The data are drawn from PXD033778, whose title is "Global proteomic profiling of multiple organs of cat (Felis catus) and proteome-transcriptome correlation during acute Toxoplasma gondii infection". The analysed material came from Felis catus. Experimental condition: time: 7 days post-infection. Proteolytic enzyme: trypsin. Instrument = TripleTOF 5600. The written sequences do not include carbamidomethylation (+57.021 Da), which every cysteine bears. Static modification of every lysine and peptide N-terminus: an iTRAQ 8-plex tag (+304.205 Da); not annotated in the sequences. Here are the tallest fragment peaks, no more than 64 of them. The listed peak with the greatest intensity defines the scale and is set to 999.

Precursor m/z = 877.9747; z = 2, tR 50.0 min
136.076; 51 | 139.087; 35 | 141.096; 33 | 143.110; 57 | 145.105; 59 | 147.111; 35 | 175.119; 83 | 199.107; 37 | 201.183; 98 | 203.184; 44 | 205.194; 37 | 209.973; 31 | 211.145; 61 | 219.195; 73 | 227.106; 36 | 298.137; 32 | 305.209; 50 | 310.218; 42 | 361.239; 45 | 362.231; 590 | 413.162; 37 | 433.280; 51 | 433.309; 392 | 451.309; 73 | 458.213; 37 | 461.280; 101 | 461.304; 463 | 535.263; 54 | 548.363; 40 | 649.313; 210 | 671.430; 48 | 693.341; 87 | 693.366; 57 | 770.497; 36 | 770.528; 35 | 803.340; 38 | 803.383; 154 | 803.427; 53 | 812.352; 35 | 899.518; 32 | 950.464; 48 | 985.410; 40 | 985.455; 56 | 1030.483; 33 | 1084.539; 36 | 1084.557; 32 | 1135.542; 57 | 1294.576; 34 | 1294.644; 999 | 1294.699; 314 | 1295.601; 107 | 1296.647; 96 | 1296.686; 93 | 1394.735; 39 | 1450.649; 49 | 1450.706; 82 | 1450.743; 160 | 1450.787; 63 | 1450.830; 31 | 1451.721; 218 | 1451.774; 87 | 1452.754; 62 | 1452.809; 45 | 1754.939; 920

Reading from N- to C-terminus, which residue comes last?
R = arginine.

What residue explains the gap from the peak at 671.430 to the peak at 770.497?
The residue mass of valine (V) is 99.068, which matches the gap of 99.067.

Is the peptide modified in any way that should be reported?
No, there is none to report.

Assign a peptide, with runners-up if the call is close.
1. GVPLVYEAFNWR [99%]

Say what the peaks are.
136.076: imm Y
175.119: y1
305.209: whole tag
362.231: b1
433.309: a2
458.213: y3-NH3
461.304: b2
671.430: b4
693.341: y5
770.497: b5
985.455: y7
1084.539: y8
1294.644: y10
1394.735: b10
1754.939: precursor